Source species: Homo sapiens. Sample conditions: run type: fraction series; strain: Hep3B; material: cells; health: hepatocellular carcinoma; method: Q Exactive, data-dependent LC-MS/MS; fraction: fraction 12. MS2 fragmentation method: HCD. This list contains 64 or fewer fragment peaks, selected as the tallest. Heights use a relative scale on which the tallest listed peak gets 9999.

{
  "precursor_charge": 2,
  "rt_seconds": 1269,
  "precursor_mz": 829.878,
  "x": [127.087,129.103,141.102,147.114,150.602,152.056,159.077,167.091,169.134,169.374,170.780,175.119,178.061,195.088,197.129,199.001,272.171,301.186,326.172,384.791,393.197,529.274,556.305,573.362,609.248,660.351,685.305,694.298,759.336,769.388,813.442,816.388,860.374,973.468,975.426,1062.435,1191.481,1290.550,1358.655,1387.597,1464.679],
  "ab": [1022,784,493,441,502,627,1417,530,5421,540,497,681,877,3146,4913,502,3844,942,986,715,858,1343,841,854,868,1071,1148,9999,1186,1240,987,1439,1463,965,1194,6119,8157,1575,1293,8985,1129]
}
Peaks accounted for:
- y_1 +R, 175.12
- y_2 +P, 272.17
- y_5 +EGA, 529.27
- y_7 +DD, 759.34
- y_8 +T, 860.37
- y_10 +SD, 1062.44
- y_11 +E, 1191.48
- y_12 +V, 1290.55
- y_13 2+ +P, 694.30
- b_2 +SA, 159.08
- b_14, 1387.60
- y_13-H2O 2+, 685.31
- PV-CO internal, 169.13
- PV internal, 197.13
- PVE internal, 326.17
Proposed peptides:
#1 SAIPVESDTDDEGAPR, probability 99%
Modifications: none
Molecular formula: C67H107N19O30
Calculated mass: 1657.7431 Da
Intensity explained: 70%
Source protein: 60S ribosomal export protein NMD3 (NMD3, Q96D46)
Precursor neutral mass: 1657.741 Da
Order taken from the database: S1-A2, S7-D8, E12-A14